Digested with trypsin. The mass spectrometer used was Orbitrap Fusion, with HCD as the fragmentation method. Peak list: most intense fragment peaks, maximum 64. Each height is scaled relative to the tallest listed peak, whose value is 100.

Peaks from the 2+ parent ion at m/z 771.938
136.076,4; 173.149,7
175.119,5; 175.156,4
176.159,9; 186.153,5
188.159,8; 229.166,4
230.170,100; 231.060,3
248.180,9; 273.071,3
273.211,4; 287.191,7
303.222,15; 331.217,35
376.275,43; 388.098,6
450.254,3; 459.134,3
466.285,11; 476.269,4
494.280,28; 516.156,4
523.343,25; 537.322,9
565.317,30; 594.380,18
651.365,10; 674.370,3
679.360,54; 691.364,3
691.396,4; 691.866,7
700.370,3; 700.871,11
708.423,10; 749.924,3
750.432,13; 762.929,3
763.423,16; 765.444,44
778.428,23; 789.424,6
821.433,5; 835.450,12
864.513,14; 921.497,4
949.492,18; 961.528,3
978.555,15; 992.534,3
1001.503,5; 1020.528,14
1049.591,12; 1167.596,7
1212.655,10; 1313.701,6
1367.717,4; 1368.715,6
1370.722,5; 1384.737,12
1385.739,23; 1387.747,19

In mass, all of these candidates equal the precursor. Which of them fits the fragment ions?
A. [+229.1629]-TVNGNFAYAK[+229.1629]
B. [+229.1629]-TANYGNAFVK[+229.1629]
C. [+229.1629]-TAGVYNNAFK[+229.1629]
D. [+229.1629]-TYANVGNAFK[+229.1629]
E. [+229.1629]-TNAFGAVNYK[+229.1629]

D: [+229.1629]-TYANVGNAFK[+229.1629].

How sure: 99%
Ions assigned:
imm. Y 136.076
tag ion 230.170
a1 303.222
b1 331.217
y1 376.275
a2 466.285
b2-H2O 476.269
b2 494.280
y2 523.343
a3 537.322
b3 565.317
y3 594.380
a4 651.365
b4 679.360
y4-NH3 691.396
y4 708.423
a5 750.432
prec-H2O^2 762.929
prec-NH3^2 763.423
y5 765.444
b5 778.428
b6 835.450
y6 864.513
a7 921.497
b7 949.492
y7-NH3 961.528
y7 978.555
a8 992.534
b8 1020.528
y8 1049.591
b9 1167.596
y9 1212.655